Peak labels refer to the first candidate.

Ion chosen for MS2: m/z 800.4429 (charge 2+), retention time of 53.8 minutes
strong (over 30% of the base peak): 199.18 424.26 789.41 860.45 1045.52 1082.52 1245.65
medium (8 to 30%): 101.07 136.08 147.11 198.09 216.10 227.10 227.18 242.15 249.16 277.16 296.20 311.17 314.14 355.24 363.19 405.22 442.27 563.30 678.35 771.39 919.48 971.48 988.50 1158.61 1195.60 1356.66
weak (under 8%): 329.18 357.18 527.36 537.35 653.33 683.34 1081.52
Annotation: y1 +K (147.11), y3 +SE (363.19), y5 +SI (563.30), y7 +PE (789.41), y8 +A (860.45), y9 +Q (988.50), y10 +G (1045.52), y11 +I (1158.61), y12 +S (1245.65), b2 +LL (227.18), b3 +Q (355.24), b4 +S (442.27), y7-H2O (771.39), y9-NH3 (971.48), y13-NH3 (1356.66), y13-H2O++ (678.35), b4-H2O (424.26), b5-H2O (537.35), a2 (199.18), internal QS-H2O (198.09), internal QS (216.10), internal PE (227.10), internal LQ (242.15), internal LQS-H2O (311.17), internal PES (314.14), internal LQS (329.18), immonium Q (101.07)
Candidate: LLQSIGQAPESISEK
Confidence in the match: 0.99
Modifications: none
Molecular formula: C69H118N18O25
Theoretical neutral mass: 1598.8516 Da
Mass error: +12.3 ppm
Cleavages seen: 10 of 14
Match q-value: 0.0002
Organism: Homo sapiens
Precursor neutral mass: 1598.871 Da
Residues the ladder does not order: P9-E10, S11-I12, S13-E14

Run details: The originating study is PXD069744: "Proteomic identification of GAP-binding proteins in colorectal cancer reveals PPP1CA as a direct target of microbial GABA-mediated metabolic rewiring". The sample was prepared from Homo sapiens. Sample details: strain: RKO; material: cell lysate; health: colorectal cancer; treatment: glyceraldehyde 3-phosphate. The peptides come from proteins digested with trypsin. How were the spectra acquired? On Orbitrap Fusion Lumos, using HCD.